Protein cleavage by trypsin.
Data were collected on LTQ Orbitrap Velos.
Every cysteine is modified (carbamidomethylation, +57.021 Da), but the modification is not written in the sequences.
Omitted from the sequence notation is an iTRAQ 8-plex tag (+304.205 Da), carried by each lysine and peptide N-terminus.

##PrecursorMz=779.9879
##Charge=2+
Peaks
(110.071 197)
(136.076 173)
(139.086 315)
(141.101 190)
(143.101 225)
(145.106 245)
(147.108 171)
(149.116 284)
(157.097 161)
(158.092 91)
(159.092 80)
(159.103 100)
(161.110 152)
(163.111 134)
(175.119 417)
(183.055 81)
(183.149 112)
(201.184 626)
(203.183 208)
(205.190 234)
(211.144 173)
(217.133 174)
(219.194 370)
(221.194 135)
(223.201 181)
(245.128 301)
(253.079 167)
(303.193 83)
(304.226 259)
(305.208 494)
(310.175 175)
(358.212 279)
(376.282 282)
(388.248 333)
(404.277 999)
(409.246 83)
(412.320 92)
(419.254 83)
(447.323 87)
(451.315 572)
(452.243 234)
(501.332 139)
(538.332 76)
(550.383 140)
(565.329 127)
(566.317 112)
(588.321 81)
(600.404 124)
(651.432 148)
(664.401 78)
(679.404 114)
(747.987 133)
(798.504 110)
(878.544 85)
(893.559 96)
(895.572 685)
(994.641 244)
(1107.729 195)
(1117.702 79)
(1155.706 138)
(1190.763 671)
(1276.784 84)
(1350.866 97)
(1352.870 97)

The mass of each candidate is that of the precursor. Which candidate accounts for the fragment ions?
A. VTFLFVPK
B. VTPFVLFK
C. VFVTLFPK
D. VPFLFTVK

Candidate D. Matched ions (b and y): 3 for A, 3 for B, 3 for C and 7 for D.

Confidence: 0.99
Peak labels:
376.282	a1
404.277	b1
451.315	y1
501.332	b2
550.383	y2
651.432	y3
798.504	y4
893.559	y5-H2O
1155.706	y7